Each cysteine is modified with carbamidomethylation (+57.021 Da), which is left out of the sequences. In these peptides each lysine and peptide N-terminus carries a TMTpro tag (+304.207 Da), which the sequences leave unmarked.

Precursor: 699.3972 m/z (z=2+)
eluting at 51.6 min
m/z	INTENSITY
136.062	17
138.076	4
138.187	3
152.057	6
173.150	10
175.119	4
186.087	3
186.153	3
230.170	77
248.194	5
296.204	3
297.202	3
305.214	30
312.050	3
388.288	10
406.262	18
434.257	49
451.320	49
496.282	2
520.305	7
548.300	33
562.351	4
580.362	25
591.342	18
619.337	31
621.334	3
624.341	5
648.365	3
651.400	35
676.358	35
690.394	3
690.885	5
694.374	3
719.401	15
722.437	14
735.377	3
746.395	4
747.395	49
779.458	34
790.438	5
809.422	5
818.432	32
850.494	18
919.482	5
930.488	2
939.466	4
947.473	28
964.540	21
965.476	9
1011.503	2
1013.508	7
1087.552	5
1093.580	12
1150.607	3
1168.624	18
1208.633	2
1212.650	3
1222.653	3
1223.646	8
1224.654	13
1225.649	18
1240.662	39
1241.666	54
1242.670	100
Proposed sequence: ENAGAAEK (prob. 0.99)
Modifications: only the fixed ones
Chemical formula: C47[13C]14H102N12[15N]4O20
Calculated monoisotopic mass: 1396.7807 Da
Error: -0.6 ppm
Explained intensity: 55%
Bonds covered: 7 of 7
Observed mass: 1396.780 Da
Order not fixed by the main ion series: none
Identified fragments: {"NA internal": 186.087, "tag ion": 305.214, "a1": 406.262, "b1": 434.257, "y1": 451.320, "a2": 520.305, "b2": 548.300, "y2-H2O": 562.351, "y2": 580.362, "a3": 591.342, "b3": 619.337, "a4": 648.365, "y3": 651.400, "b4": 676.358, "p-H2O++": 690.394, "p-NH3++": 690.885, "a5": 719.401, "y4": 722.437, "b5": 747.395, "y5": 779.458, "a6": 790.438, "b6": 818.432, "y6": 850.494, "a7": 919.482, "b7": 947.473, "y7": 964.540}

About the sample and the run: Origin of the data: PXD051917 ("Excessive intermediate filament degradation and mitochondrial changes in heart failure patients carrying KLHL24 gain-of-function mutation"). Taxonomy: Homo sapiens. Proteins were subjected to digestion with trypsin. Run on Orbitrap Exploris 480, fragmented with HCD.